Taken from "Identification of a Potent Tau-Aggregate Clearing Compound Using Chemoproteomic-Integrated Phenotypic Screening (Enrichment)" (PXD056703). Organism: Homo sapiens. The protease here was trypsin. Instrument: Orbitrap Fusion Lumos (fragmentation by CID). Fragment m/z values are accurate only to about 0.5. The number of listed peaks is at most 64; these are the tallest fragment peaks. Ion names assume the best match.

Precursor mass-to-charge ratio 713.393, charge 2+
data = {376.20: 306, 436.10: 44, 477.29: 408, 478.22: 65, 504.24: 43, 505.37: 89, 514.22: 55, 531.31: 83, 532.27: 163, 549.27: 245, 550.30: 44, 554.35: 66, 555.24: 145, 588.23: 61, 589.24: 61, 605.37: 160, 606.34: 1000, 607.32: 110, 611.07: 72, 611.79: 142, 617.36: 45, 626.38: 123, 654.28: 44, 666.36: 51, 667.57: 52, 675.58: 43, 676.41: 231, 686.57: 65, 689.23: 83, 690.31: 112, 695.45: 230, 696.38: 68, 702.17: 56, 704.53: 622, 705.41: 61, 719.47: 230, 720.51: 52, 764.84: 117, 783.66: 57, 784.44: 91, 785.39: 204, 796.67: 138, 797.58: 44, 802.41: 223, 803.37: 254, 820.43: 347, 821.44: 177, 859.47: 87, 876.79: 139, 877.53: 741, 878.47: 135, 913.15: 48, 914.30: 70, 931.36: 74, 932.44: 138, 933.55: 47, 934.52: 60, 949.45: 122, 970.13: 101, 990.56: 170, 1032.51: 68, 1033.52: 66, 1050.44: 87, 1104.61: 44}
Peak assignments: 376.20: y1+, 477.29: y2+, 606.34: y3+, 719.47: y4+, 877.53: y6+, 990.56: y7+, 1104.61: y8+, 626.38: y9++, 436.10: b4+, 549.27: b5+, 949.45: b9+, 1050.44: b10+, 859.47: y6-H2O+, 531.31: b5-H2O+, 532.27: b5-NH3+, 588.23: b6-H2O+, 689.23: b7-H2O+, 690.31: b7-NH3+, 802.41: b8-H2O+, 803.37: b8-NH3+, 931.36: b9-H2O+, 932.44: b9-NH3+, 1032.51: b10-H2O+, 820.43: y5+ or b8+, 704.53: prec-H2O++, 478.22: y2+ isotope, 550.30: b5+ isotope, 607.32: y3+ isotope, 720.51: y4+ isotope, 878.47: y6+ isotope, 933.55: b9-NH3+ isotope
First choice: SSFNLGTIETK[+229.1629] (high, 99%)
Mods: a TMT 6/10/11-plex tag on K11
Chemical formula: C60[13C]4H105N14[15N]O21
Theoretical neutral mass: 1424.7714 Da
Intensity explained: 67%
Bond coverage: 8 of 10
Protein: Nuclear pore complex protein Nup153 (NUP153, P49790)
Neutral mass: 1424.771 Da
Residues whose order the peaks leave open: G6-T7